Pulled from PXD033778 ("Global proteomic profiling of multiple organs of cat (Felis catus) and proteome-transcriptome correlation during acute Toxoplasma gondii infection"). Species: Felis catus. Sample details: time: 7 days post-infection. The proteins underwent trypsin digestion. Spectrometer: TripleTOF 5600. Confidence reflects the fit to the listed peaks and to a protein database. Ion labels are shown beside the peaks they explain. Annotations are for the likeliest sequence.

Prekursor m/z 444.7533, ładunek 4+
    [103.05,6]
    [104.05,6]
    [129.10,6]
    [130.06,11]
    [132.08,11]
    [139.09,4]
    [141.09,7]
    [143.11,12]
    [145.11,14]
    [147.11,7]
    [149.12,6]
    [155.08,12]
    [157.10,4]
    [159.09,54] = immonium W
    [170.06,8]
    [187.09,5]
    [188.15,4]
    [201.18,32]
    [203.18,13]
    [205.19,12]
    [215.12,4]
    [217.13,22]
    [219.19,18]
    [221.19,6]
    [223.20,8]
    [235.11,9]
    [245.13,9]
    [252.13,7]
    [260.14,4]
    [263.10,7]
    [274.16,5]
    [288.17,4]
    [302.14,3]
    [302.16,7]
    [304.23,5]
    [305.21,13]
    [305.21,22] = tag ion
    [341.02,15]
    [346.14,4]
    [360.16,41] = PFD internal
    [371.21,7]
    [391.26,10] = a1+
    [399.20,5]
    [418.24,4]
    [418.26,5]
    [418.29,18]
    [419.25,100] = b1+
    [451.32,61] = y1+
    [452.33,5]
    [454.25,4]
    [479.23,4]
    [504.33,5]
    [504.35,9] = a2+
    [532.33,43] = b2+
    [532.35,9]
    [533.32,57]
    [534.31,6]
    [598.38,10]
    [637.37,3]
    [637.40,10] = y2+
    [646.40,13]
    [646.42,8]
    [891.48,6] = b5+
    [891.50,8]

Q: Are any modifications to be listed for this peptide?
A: Yes, it carries an iTRAQ 8-plex tag on the N-terminus and an iTRAQ 8-plex tag on K9.

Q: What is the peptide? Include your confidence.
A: (itraq8)-NLPFDFTWK(itraq8) (prob. 0.99)

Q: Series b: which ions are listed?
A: b1, b2 and b5.

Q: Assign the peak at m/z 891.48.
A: m/z 891.48 is identified as b5+, representing the first 5 residues (NLPFD), charge 1+.

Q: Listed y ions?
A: y1 and y2.